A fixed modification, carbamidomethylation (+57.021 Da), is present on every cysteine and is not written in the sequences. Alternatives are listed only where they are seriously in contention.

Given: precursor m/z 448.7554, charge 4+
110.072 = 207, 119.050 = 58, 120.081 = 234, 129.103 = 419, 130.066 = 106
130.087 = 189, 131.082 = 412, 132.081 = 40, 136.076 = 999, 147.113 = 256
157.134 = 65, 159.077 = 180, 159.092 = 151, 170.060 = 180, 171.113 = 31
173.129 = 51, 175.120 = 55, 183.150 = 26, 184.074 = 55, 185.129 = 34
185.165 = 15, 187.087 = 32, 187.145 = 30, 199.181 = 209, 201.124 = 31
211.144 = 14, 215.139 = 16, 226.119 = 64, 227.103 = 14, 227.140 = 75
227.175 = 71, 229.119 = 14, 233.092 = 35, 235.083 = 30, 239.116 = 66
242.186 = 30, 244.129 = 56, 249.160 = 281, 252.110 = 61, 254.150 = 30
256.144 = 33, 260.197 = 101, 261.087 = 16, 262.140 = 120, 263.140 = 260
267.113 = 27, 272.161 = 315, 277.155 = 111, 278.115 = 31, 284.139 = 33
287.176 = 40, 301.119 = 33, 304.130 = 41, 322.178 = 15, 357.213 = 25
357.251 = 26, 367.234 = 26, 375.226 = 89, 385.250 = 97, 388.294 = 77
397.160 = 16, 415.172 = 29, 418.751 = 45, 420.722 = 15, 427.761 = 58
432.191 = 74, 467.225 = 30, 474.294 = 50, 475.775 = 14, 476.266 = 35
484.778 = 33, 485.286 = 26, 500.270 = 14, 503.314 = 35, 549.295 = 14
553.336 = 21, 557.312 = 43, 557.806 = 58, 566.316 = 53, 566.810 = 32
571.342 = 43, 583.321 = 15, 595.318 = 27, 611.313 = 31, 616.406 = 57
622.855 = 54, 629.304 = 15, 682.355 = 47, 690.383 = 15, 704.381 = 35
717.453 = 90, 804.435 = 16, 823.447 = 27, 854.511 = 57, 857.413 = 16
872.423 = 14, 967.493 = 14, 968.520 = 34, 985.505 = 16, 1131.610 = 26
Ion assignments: 136.076 -> Imm-Y | 129.103 -> y1-H2O | 131.082 -> a2 | 272.161 -> b3 | 249.160 -> int. LY-CO | 147.113 -> y1 | 199.181 -> int. LL-CO | 110.072 -> Imm-H | 130.087 -> y1-NH3 | 159.077 -> b2 | 277.155 -> int. LY | 260.197 -> y2 | 385.250 -> b4 | 717.453 -> y6 | 388.294 -> y3 | 227.175 -> int. LL | 239.116 -> int. HT | 157.134 -> int. AL-CO | 252.110 -> int. NH | 427.761 -> y7^2+ | 557.806 -> y9-NH3^2+ | 854.511 -> y7 | 616.406 -> y5 | 244.129 -> int. DK | 622.855 -> y10^2+ | 566.316 -> y9^2+ | 418.751 -> y7-H2O^2+ | 557.312 -> y9-H2O^2+ | 476.266 -> y8-NH3^2+ | 704.381 -> y11^2+ | 503.314 -> y4 | 185.129 -> int. AL | 484.778 -> y8^2+ | 201.124 -> int. LD-CO | 278.115 -> int. YN | 467.225 -> int. HTLD | 242.186 -> y2-H2O | 254.150 -> b3-H2O | 187.145 -> int. TL-CO | 415.172 -> int. YNH | 823.447 -> b14^2+ | 367.234 -> b4-H2O | 357.251 -> a4 | 1131.610 -> y9 | 357.213 -> int. LDK | 215.139 -> int. TL | 549.295 -> b14^3+ | 229.119 -> int. LD | 475.775 -> y8-H2O^2+
Call: SALLYLYNHTLDKLK
Assignment confidence: almost certain
Modifications: none; Matched intensity: 68%; Backbone bonds with an ion: 13 of 14; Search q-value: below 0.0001; Protein: NADH-ubiquinone oxidoreductase 29.9 kDa subunit, mitochondrial (nuo-32, P24919); Position in protein: 41-55; Protein's organism: Neurospora crassa; Residues whose order the peaks leave open: S1-A2

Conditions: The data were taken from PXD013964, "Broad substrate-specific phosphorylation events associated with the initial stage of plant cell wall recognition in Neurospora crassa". The biological material was derived from Neurospora crassa. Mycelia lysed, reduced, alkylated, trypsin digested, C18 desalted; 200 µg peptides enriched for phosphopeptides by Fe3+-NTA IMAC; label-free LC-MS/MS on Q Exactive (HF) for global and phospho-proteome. Sample details: strain: FGSC 2489; genotype: wild type; medium: Vogel's salts, pre-grown on 2% sucrose; treatment: cellobiose; dose: 0.5%; time: 2 minute. Digestion of the proteins employed trypsin.